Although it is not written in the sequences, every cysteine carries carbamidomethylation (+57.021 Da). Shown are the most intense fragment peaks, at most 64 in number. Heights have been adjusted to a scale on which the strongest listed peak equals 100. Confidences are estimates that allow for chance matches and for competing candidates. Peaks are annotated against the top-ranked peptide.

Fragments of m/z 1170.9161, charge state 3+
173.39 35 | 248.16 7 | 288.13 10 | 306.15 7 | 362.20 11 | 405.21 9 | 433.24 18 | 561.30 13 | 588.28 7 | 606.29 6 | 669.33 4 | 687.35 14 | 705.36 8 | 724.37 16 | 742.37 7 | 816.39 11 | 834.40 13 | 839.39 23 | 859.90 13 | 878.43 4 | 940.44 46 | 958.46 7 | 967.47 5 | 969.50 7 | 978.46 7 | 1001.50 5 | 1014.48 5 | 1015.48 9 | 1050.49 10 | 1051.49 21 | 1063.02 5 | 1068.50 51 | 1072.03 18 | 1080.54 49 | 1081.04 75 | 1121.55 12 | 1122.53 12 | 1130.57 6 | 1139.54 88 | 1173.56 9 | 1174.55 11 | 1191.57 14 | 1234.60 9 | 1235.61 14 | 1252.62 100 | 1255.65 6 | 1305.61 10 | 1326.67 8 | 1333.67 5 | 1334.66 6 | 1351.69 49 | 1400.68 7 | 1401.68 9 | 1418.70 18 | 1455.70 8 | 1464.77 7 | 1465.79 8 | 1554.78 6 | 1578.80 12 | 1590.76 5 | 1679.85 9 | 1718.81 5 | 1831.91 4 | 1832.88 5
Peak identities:
- 248.16: y2
- 362.20: y3
- 433.24: y4
- 561.30: y5
- 724.37: y6
- 839.39: y7
- 940.44: y8
- 1068.50: y9
- 1139.54: y10
- 1252.62: y11
- 1351.69: y12
- 1464.77: y13
- 1578.80: y14
- 1679.85: y15
- 306.15: b3
- 405.21: b4
- 606.29: b7
- 705.36: b8
- 834.40: b9
- 978.46: b11
- 1191.57: b13
- 1305.61: b14
- 1418.70: b15
- 1718.81: b18
- 1050.49: y9-H2O
- 1234.60: y11-H2O
- 1333.67: y12-H2O
- 1334.66: y12-NH3
- 288.13: b3-H2O
- 588.28: b7-H2O
- 687.35: b8-H2O
- 816.39: b9-H2O
- 1173.56: b13-H2O
- 1400.68: b15-H2O
- 1401.68: b15-NH3
- 1174.55: b13-H2O isotope
- 1465.79: y13 isotope
Top candidate: GTFVGGSVEGSNVNLGNELTNLVLAQTDYQANTK
How sure: near certain, 99%
Runners-up: none found
Modified residues: none | Molecular formula: C150H240N42O55 | Theoretical neutral mass: 3509.7274 Da | Intensity explained: 65% | Backbone bonds with an ion: 24 of 33 | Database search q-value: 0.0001 | Measured neutral mass: 3509.726 Da

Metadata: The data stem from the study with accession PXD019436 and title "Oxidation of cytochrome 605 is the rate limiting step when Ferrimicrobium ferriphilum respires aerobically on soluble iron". Taxon: Ferrimicrobium acidiphilum DSM 19497. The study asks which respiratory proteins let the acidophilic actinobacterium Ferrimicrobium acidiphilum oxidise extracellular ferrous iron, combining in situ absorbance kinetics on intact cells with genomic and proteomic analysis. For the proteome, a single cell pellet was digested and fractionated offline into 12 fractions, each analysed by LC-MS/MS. Conditions of this sample: run type: fraction series; strain: DSM 19497; material: cells; fraction: basic reverse phase fraction 02. Protease for the digest: trypsin. Instrument: Orbitrap Fusion, HCD.